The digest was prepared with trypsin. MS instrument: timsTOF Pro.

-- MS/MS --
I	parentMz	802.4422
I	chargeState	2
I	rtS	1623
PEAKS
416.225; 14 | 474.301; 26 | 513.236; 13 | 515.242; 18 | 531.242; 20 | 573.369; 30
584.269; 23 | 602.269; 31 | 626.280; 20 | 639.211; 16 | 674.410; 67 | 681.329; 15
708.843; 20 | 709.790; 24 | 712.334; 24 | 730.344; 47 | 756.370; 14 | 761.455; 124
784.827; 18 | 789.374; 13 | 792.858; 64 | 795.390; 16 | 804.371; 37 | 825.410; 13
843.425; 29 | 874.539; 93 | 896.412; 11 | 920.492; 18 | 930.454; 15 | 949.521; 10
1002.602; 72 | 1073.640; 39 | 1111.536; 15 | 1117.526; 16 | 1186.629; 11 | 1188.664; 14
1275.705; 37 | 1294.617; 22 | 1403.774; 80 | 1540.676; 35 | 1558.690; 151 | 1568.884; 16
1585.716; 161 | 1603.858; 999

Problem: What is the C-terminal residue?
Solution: Arginine (R)

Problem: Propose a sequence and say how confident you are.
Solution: SLGASDAQLSTVTVVR (confidence 0.99)

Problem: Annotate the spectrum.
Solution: 761.455 y7, 874.539 y8, 1403.774 y14, 1002.602 y9, 674.410 y6, 730.344 b8, 1073.640 y10, 1275.705 y12, 602.269 b7, 573.369 y5, 843.425 b9, 474.301 y4, 712.334 b8-H2O, 584.269 b7-H2O, 531.242 b6, 930.454 b10, 1188.664 y11, 825.410 b9-H2O, 513.236 b6-H2O

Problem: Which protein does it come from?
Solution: Folate-Biopterin Transporter (FBT) family (AM587_10009346, A0A0W8D7V6), residues 90 to 105 (shared; other genes: 1).

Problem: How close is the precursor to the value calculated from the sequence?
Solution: The error is +7.6 ppm relative to the theoretical m/z of 802.4361.